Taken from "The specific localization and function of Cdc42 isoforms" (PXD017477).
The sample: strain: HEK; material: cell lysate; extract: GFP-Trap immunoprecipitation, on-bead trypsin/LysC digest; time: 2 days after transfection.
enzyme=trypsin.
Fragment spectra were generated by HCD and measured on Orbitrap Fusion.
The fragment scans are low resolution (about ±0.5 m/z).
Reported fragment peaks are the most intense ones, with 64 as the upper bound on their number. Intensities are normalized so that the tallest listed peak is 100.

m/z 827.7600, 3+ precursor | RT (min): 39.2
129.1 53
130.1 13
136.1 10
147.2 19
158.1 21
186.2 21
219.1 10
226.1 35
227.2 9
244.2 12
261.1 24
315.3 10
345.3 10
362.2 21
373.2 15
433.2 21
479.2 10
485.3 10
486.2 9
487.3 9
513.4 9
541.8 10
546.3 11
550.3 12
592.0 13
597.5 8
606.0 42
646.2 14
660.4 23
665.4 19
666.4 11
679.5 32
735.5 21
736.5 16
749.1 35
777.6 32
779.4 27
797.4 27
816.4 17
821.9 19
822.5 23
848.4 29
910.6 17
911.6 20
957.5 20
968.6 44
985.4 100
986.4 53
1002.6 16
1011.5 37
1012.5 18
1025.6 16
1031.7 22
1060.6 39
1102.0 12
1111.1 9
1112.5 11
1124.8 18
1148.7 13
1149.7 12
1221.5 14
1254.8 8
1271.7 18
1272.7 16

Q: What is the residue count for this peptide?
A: 21 amino acid residues.

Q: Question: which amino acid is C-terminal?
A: Lysine, K.

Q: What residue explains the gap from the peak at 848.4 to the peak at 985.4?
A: The spacing comes out at 137.0. That corresponds to histidine (H), residue mass 137.1.

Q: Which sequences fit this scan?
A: NAEYVRDHPQFLTLHNLATNK
How sure: firm
Lower-ranked matches: -

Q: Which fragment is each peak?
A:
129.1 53 y1-H2O
130.1 13 unassigned
136.1 10 Imm-Y
147.2 19 y1
158.1 21 a2
186.2 21 b2
219.1 10 unassigned
226.1 35 unassigned
227.2 9 unassigned
244.2 12 unassigned
261.1 24 y2
315.3 10 b3
345.3 10 unassigned
362.2 21 y3
373.2 15 unassigned
433.2 21 y4
479.2 10 unassigned
485.3 10 unassigned
486.2 9 unassigned
487.3 9 unassigned
513.4 9 unassigned
541.8 10 b9^2
546.3 11 y5
550.3 12 unassigned
592.0 13 unassigned
597.5 8 unassigned
606.0 42 b10^2
646.2 14 unassigned
660.4 23 y6
665.4 19 unassigned
666.4 11 unassigned
679.5 32 b11^2
735.5 21 unassigned
736.5 16 unassigned
749.1 35 y13^2
777.6 32 b13-H2O^2
779.4 27 y7-H2O or b20^3
797.4 27 y7
816.4 17 unassigned
821.9 19 prec-H2O^3
822.5 23 unassigned
848.4 29 b7
910.6 17 y8
911.6 20 b15^2
957.5 20 a8
968.6 44 b16^2
985.4 100 b8
986.4 53 b8+i
1002.6 16 y17^2
1011.5 37 y9
1012.5 18 y9+i
1025.6 16 unassigned
1031.7 22 unassigned
1060.6 39 b18^2
1102.0 12 b19-H2O^2
1111.1 9 b19^2
1112.5 11 unassigned
1124.8 18 y10
1148.7 13 y19^2
1149.7 12 unassigned
1221.5 14 unassigned
1254.8 8 unassigned
1271.7 18 y11
1272.7 16 y11+i